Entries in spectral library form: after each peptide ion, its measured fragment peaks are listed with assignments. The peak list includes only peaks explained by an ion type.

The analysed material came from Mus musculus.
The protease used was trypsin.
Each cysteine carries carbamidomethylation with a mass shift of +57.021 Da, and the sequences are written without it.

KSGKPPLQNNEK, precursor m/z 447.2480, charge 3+
[101.071]=24 Imm-Q; [101.107]=27 a(1); [102.055]=32 Imm-E; [129.102]=1000 y(1)-H2O; [130.086]=95 y(1)-NH3; [147.113]=114 y(1); [186.123]=127 internal GK; [199.107]=22 b(2)-NH3
[241.141]=33 b(5)-NH3 2+; [255.144]=28 b(3)-H2O; [258.143]=26 y(2)-H2O; [273.156]=79 b(3); [370.208]=49 internal SGKP; [401.250]=41 b(4); [421.724]=24 y(7) 2+; [441.244]=28 precursor-H2O 3+
[441.573]=182 precursor-NH3 3+; [461.733]=22 y(8)-NH3 2+; [470.248]=439 y(8) 2+; [504.239]=59 y(4); [532.792]=22 b(10) 2+; [534.290]=26 y(9) 2+; [562.806]=27 y(10) 2+; [597.809]=37 y(11)-NH3 2+
[606.322]=174 y(11) 2+; [614.288]=27 y(5)-H2O; [615.276]=49 y(5)-NH3; [632.297]=65 y(5); [664.342]=23 internal PPLQNN; [745.383]=47 y(6); [842.436]=218 y(7); [921.476]=25 y(8)-H2O
[922.454]=56 y(8)-NH3; [939.487]=557 y(8)
Reliability: secure